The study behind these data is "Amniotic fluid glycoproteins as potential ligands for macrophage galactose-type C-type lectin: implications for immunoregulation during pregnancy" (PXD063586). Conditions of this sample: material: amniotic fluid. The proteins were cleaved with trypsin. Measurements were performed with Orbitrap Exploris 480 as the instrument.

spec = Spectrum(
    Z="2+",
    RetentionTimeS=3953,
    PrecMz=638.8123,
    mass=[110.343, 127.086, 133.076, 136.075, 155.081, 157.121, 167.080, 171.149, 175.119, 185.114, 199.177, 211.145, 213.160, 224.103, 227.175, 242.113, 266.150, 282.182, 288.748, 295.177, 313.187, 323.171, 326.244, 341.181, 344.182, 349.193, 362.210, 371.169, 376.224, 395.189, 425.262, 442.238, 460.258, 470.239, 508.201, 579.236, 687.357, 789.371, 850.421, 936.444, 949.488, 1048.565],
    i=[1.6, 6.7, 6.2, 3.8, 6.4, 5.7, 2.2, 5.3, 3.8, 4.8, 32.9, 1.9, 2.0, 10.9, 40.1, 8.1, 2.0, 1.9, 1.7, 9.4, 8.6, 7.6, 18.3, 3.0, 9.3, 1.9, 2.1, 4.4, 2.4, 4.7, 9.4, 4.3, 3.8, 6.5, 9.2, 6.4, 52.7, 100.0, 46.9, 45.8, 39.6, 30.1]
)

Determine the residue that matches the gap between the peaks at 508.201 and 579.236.
Gap of 71.035 observed, consistent with residue mass 71.037 for alanine (A).

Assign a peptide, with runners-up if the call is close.
GPSVFPLAPC[Methylthio]SR
Assignment confidence: 0.99
Competing matches: none

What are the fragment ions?
ion	m/z
a2+	127.09
b2+	155.08
y1+	175.12
b3-H2O+	224.10
b3+	242.11
internal-PLA	282.18
a4+	313.19
b4-H2O+	323.17
b4+	341.18
y7++	395.19
b5-H2O+	470.24
y4+	508.20
y5+	579.24
y7+	789.37
y8+	936.44

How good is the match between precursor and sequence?
The calculated m/z equals 638.8125; accordingly, the error equals -0.3 ppm.